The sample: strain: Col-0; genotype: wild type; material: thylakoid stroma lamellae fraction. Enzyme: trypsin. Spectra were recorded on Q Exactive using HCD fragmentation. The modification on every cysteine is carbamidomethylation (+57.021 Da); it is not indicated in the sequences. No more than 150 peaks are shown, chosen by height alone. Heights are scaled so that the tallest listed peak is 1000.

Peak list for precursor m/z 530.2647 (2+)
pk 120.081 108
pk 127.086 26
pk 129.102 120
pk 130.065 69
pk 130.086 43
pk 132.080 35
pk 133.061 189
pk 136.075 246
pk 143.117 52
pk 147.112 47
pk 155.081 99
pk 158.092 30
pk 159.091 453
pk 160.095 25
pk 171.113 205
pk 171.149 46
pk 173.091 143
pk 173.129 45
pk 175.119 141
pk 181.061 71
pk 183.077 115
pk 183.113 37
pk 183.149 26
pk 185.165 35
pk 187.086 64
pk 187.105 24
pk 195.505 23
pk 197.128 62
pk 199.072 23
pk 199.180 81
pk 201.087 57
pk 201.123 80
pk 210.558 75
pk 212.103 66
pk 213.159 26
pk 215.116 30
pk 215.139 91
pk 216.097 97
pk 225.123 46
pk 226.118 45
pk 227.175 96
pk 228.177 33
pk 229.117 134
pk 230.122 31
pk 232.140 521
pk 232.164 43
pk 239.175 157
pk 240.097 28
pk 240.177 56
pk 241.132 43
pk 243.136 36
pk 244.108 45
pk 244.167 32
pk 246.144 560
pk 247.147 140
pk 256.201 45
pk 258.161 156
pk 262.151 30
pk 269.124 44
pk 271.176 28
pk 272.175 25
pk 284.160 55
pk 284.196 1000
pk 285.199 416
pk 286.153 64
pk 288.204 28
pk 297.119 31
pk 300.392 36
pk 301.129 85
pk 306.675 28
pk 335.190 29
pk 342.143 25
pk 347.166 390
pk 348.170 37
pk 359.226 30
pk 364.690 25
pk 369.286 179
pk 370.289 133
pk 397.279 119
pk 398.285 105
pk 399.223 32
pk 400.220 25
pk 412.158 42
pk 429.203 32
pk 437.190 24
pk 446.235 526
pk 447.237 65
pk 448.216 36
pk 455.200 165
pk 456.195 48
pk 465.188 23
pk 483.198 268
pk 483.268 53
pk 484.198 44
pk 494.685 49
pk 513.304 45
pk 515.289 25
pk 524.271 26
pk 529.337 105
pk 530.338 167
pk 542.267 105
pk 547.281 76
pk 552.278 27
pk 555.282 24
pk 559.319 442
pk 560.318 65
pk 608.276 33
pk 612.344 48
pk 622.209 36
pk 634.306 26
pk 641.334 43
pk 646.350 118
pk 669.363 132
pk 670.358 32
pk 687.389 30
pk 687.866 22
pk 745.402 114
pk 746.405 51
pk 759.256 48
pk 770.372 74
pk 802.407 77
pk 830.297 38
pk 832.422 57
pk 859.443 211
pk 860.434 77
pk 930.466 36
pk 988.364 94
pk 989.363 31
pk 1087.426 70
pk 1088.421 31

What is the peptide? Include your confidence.
EAGGWIVN(+0.98)GR [very strong]

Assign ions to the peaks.
- y1-NH3, 158.092
- W immonium, 159.091
- W immonium isotope, 160.095
- a2, 173.091
- y1, 175.119
- b2-H2O, 183.077
- b2, 201.087
- y2-NH3, 215.116
- y2, 232.140
- b3-H2O, 240.097
- b4-H2O, 297.119
- int. GGW, 301.129
- y3, 347.166
- y3 isotope, 348.170
- y6-NH3++, 364.690
- y4-NH3, 429.203
- y4, 446.235
- y4 isotope, 447.237
- b5-H2O, 483.198
- b5-H2O isotope, 484.198
- y5, 559.319
- y5 isotope, 560.318
- y6, 745.402
- y6 isotope, 746.405
- y7, 802.407
- y8, 859.443
- y9, 930.466

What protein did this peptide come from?
Protein phosphatase 2C 57 (PPH1, P49599), residues 216 to 225; number of other genes with the same peptide: 4.

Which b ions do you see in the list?
b2.

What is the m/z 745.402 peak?
Assignment for m/z 745.402: y6, i.e. the last 6 residues (WIVNGR), charge 1+.

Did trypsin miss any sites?
No site was missed.